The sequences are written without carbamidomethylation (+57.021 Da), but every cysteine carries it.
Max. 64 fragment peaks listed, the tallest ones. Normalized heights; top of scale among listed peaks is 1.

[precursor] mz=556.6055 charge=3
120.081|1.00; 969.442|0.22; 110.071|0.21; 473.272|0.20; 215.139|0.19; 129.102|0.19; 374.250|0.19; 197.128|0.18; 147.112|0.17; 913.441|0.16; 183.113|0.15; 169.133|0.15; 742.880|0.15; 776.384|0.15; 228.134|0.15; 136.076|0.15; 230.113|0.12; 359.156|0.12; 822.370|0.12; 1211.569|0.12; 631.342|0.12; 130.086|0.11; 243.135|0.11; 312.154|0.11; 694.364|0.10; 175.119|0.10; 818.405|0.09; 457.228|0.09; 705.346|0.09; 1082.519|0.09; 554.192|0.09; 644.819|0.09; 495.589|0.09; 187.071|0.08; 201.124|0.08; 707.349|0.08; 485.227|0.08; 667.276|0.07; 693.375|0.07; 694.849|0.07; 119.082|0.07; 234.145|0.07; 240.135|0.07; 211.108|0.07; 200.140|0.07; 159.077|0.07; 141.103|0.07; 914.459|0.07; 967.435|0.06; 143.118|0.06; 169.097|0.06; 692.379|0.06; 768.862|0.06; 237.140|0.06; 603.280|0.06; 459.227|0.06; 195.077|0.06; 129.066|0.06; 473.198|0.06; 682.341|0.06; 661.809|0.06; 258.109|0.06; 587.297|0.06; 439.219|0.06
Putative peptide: LNTQEIFDDW[Dioxidation]ARK
Confidence: 85%
Calculated mass: 1666.7951 Da
Precursor mass error: -0.3 ppm
Observed mass: 1666.795 Da
Order not fixed by the main ion series: L1-N2, T3-Q4, D9-W10, A11-R12
Peak labels:
immonium F 120.081
y7 969.442
y1-H2O 129.102
y3 374.250
y1 147.112
b2 228.134
TQE internal 359.156
y6 822.370
y9 1211.569
y1-NH3 130.086
b3-NH3 312.154
y8 1082.519
y5 707.349
y7²⁺ 485.227
b2-NH3 211.108
a2 200.140
y12-H2O²⁺ 768.862
NTQE internal 473.198
b6-NH3 682.341
y10-NH3²⁺ 661.809

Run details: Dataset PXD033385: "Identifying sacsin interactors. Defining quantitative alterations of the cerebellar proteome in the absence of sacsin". The study's record names Homo sapiens and Mus musculus. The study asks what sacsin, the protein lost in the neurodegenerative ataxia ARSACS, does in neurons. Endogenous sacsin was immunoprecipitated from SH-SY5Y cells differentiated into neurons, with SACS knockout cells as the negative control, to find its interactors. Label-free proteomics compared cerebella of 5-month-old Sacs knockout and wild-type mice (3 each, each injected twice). The sample: strain: C57BL/6; material: cerebellum; genotype: wild type; extract: whole tissue lysate (8 M urea); method: Orbitrap Exploris 480. Proteins were proteolysed with trypsin. Fragmented using HCD.